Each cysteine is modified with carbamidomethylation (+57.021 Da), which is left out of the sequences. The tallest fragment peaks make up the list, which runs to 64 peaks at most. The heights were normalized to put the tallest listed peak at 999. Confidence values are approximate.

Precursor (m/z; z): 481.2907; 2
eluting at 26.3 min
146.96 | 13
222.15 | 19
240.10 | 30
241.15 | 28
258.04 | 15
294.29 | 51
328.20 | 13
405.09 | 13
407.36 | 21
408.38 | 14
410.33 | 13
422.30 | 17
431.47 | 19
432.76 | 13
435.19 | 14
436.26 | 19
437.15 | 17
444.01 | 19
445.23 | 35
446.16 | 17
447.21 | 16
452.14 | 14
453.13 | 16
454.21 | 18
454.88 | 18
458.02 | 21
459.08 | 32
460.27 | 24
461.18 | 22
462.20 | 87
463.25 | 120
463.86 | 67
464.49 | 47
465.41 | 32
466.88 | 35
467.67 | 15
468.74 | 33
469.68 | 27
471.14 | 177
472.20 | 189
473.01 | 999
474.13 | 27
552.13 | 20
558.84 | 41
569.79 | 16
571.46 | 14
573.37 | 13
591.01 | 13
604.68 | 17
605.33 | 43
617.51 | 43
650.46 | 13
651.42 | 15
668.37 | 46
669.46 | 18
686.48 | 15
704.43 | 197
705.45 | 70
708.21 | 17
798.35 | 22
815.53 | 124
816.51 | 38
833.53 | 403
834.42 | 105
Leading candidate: KESPLLFK, 85%
Formula: C46H76N10O12
Matched intensity: 35%
Measured neutral mass: 960.567 Da
Peak assignments: 833.53 y7 | 704.43 y6 | 472.20 precursor-18^2 | 815.53 b7 | 834.42 y7+i | 705.45 y6+i | 294.29 y2 | 668.37 b6 | 617.51 y5 | 240.10 b2-18 | 798.35 b7-17 | 407.36 y3 | 669.46 b6+i

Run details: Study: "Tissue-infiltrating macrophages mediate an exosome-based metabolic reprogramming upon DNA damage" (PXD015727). Material from Mus musculus was analysed. Sample details: run type: fraction series; material: bone marrow-derived macrophage conditioned medium; medium: serum-free medium; time: 24 hours culture; extract: SDS-PAGE gel slices, in-gel trypsin digest. Proteolysis was carried out with trypsin. What were the spectra measured on? LTQ Orbitrap. Expect fragment mass errors of up to 0.5 m/z.